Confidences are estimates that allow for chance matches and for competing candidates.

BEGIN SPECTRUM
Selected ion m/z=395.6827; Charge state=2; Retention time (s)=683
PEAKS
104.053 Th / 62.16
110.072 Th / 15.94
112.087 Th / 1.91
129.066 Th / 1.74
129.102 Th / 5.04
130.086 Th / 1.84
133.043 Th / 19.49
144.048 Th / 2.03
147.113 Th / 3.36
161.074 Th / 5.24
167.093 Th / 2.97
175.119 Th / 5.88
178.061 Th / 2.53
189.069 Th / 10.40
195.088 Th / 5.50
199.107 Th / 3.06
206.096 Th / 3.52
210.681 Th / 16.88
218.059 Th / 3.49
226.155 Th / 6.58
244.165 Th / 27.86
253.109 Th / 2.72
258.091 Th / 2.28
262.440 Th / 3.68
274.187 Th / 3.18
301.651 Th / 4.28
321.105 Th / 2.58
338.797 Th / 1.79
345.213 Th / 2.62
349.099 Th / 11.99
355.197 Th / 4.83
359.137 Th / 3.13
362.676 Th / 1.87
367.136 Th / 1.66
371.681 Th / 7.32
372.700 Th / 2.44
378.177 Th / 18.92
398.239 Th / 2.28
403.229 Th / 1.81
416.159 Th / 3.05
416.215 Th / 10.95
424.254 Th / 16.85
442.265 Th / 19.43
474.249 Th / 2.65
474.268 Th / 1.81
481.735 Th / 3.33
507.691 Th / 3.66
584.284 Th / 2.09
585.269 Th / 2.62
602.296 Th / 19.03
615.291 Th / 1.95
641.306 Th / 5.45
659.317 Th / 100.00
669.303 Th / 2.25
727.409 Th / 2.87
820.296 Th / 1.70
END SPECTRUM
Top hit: MGC[Carbamidomethyl]PTPK - 99%
Precursor mass error: -0.6 ppm | Explained intensity: 71% | From protein: Lysine-specific demethylase 5B (KDM5B, Q9UGL1) | Protein positions: 260-266 | Protein's organism: Homo sapiens | Neutral mass: 789.351 Da | Order not fixed by the main ion series: none
Ion assignments: 147.113 -> y_1 | 244.165 -> y_2 | 345.213 -> y_3 | 442.265 -> y_4 | 602.296 -> y_5 | 301.651 -> y_5²⁺ | 659.317 -> y_6 | 189.069 -> b_2 | 349.099 -> b_3 | 129.102 -> y_1-H2O | 130.086 -> y_1-NH3 | 226.155 -> y_2-H2O | 424.254 -> y_4-H2O | 584.284 -> y_5-H2O | 585.269 -> y_5-NH3 | 641.306 -> y_6-H2O | 161.074 -> a_2 | 321.105 -> a_3 | 199.107 -> int PT | 218.059 -> int GC[Carbamidomethyl] | 258.091 -> int C[Carbamidomethyl]P | 359.137 -> int C[Carbamidomethyl]PT | 416.159 -> int GC[Carbamidomethyl]PT | 104.053 -> imm M | 133.043 -> imm C(cam)

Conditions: The origin of the sample is Homo sapiens. Digest: trypsin. Acquired with HCD fragmentation.